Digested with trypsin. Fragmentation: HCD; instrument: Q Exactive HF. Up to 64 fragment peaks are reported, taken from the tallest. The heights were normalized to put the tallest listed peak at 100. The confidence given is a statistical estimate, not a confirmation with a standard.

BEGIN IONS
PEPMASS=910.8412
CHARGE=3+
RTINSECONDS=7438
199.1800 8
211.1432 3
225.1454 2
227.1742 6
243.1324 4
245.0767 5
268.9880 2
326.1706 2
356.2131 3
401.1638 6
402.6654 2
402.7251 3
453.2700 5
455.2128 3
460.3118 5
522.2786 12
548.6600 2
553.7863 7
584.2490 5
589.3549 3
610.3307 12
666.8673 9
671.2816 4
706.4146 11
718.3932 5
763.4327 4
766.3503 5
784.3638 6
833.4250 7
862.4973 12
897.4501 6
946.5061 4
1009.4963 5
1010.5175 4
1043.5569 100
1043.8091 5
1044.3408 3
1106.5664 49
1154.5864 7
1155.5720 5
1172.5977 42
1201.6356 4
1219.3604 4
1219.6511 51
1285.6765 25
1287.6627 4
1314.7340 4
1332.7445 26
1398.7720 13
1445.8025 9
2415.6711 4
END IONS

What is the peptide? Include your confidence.
PLLEGPVGVEDLILLEPLDEESLIK (99%)

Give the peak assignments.
internal LL-CO 199.1800 | b2 211.1432 | internal LL 227.1742 | internal LE 243.1324 | internal ED 245.0767 | internal PLD 326.1706 | internal GVED 401.1638 | b4 453.2700 | internal EPLD 455.2128 | y4 460.3118 | y9(2+) 522.2786 | y5 589.3549 | internal PLDEES 671.2816 | b7 706.4146 | y6 718.3932 | b8 763.4327 | y7 833.4250 | b9 862.4973 | y8 946.5061 | y9 1043.5569 | b11 1106.5664 | y10-H2O 1154.5864 | y10-NH3 1155.5720 | y10 1172.5977 | b12-H2O 1201.6356 | b12 1219.6511 | y11 1285.6765 | b13-H2O 1314.7340 | b13 1332.7445 | y12 1398.7720 | b14 1445.8025

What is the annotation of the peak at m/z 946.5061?
m/z 946.5061 is assigned as y8, that is, the last 8 residues (LDEESLIK), charge 1+.

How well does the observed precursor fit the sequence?
That is an error of +1.0 ppm, since the calculated m/z is 910.8403.

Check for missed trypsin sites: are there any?
No, none.

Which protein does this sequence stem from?
Unconventional myosin-Ia (Myo1a, O88329, Mus musculus), residues 2 to 26.